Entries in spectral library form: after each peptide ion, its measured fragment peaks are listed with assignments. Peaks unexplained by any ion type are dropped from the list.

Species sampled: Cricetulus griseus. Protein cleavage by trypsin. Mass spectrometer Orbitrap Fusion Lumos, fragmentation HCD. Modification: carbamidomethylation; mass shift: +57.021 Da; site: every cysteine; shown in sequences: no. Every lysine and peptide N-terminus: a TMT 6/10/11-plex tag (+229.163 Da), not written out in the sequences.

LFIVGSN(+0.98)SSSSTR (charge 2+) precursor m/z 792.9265
120.0810|3 [imm(F)]
158.0926|6 [y1-NH3]
175.0716|2 [internal-SS]
175.1192|17 [y1]
230.1706|76 [tag ion]
233.1652|3 [internal-FI-CO]
259.1405|6 [y2-NH3]
261.1600|3 [internal-FI]
276.1673|3 [y2]
315.2600|26 [a1]
343.2552|44 [b1]
346.1732|4 [y3-NH3]
363.1999|3 [y3]
433.2048|2 [y4-NH3]
450.2314|3 [y4]
462.3283|10 [a2]
490.3239|53 [b2]
537.2642|3 [y5]
575.4131|9 [a3]
603.4079|36 [b3]
606.2853|11 [y6-H2O]
607.2696|4 [y6-NH3]
624.2957|100 [y6]
674.4815|3 [a4]
702.4763|19 [b4]
721.3124|7 [y7-H2O]
722.2964|4 [y7-NH3]
739.3231|16 [y7]
759.4977|9 [b5]
783.9215|4 [p-H2O²⁺]
818.5312|2 [a6]
826.3557|3 [y8]
846.5299|6 [b6]
865.3663|2 [y9-H2O]
866.3503|3 [y9-NH3]
883.3768|15 [y9]
961.5571|13 [b7]
982.4453|15 [y10]
1048.5887|3 [b8]
1095.5292|9 [y11]
1224.5884|3 [y12-H2O]
1242.5980|17 [y12]
Estimated confidence: high, 99%

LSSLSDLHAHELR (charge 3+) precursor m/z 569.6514
158.0925|7 [y1-NH3]
173.1286|13 [internal-SL-CO]
175.1191|38 [y1]
181.1085|9 [internal-HA-CO]
201.1235|9 [internal-SL]
209.1035|22 [internal-HA]
223.1555|6 [internal-LH-CO]
230.1704|49 [tag ion]
251.1506|14 [internal-LH]
267.1091|14 [internal-HE]
277.6563|17 [y4²⁺]
288.2034|59 [y2]
338.1468|15 [internal-AHE]
343.2552|6 [b1]
381.7049|20 [y6²⁺]
417.2458|18 [y3]
438.2459|7 [y7²⁺]
537.2787|10 [y4-NH3]
554.3056|58 [y4]
608.3163|7 [y5-NH3]
625.3423|100 [y5]
762.4014|31 [y6]
804.4678|7 [a6]
832.4622|74 [b6]
875.4859|17 [y7]
917.5513|13 [a7]
945.5464|15 [b7]
1259.6509|8 [y11-H2O]
1346.6812|11 [y12-H2O]
Estimated confidence: high, 99%